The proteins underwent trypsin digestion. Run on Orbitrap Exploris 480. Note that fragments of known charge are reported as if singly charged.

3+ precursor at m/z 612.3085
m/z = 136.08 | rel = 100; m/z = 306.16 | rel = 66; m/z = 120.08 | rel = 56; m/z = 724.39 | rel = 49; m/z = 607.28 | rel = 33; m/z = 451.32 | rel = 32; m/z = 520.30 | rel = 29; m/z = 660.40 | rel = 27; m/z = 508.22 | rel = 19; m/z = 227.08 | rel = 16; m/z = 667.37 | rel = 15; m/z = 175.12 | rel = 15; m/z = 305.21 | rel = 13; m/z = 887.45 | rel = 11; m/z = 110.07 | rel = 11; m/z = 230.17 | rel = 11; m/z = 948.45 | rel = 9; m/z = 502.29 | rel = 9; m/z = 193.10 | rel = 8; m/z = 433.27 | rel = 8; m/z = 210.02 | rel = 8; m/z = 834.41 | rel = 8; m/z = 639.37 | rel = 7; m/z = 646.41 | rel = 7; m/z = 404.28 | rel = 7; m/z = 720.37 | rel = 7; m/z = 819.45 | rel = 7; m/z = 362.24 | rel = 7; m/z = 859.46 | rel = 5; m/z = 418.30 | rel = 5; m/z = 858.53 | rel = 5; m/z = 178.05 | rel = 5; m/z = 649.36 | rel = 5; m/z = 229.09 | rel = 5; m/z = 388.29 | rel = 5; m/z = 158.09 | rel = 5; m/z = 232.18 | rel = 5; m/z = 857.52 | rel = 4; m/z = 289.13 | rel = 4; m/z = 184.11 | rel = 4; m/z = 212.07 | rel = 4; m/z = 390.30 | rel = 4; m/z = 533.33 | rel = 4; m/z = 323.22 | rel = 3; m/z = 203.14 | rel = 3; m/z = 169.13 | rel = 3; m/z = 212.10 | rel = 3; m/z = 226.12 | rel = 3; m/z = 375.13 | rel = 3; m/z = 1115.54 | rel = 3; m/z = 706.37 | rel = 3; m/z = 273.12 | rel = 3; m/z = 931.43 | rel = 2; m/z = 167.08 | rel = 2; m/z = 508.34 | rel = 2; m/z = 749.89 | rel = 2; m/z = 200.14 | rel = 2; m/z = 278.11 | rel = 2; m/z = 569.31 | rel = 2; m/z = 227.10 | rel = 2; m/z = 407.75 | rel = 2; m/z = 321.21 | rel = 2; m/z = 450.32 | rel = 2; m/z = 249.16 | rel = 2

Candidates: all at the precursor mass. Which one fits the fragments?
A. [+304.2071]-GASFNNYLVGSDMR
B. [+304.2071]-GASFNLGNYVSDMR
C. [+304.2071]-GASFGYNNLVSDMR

The answer is [+304.2071]-GASFGYNNLVSDMR, option C.

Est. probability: 0.99
Fragment ions: 175.12 -> y1, 306.16 -> y2, 508.22 -> y4, 607.28 -> y5, 720.37 -> y6, 834.41 -> y7, 948.45 -> y8, 362.24 -> b1, 433.27 -> b2, 520.30 -> b3, 667.37 -> b4, 724.39 -> b5, 887.45 -> b6, 1115.54 -> b8, 158.09 -> y1-NH3, 289.13 -> y2-NH3, 931.43 -> y8-NH3, 502.29 -> b3-H2O, 649.36 -> b4-H2O, 639.37 -> a4, 859.46 -> a6, 229.09 -> int. NN, 278.11 -> int. YN, 120.08 -> imm. F, 136.08 -> imm. Y, 305.21 -> intact tag